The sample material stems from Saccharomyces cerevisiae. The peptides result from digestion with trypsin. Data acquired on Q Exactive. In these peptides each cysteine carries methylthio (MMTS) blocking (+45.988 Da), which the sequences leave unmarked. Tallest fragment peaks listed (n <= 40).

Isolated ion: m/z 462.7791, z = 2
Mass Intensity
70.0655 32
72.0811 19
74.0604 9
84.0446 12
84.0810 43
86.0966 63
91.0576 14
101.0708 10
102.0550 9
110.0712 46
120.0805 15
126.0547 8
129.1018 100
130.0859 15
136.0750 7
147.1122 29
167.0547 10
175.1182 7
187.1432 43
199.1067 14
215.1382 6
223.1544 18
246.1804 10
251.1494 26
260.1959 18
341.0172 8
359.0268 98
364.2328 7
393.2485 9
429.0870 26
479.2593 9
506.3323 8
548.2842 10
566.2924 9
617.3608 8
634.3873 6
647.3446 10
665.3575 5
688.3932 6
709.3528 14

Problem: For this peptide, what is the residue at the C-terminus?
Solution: L/I, that is, leucine or isoleucine.

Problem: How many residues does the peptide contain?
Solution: 8 residues in total.

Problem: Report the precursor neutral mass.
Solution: Take the m/z, subtract 1.00728, multiply what remains by 2, and you get 923.544 Da.

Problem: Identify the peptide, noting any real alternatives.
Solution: HLIDSVKL
Assignment confidence: 99%

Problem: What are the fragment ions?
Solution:
| m/z | ion |
|---|---|
| 72.0811 | immonium V |
| 84.0810 | immonium K-17 |
| 86.0966 | immonium L/I |
| 110.0712 | immonium H |
| 215.1382 | y4-17^2+ |
| 223.1544 | a2 |
| 251.1494 | b2 |
| 260.1959 | y2 |
| 364.2328 | b3 |
| 479.2593 | b4 |
| 548.2842 | b5-18 |
| 566.2924 | b5 |
| 647.3446 | b6-18 |
| 665.3575 | b6 |

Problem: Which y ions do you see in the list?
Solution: y2.

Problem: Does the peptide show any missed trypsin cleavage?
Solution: No cut occurred after K7, so the count is 1.

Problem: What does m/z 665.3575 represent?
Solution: The signal at m/z 665.3575 corresponds to b6, namely the first 6 residues (HLIDSV), charge 1+.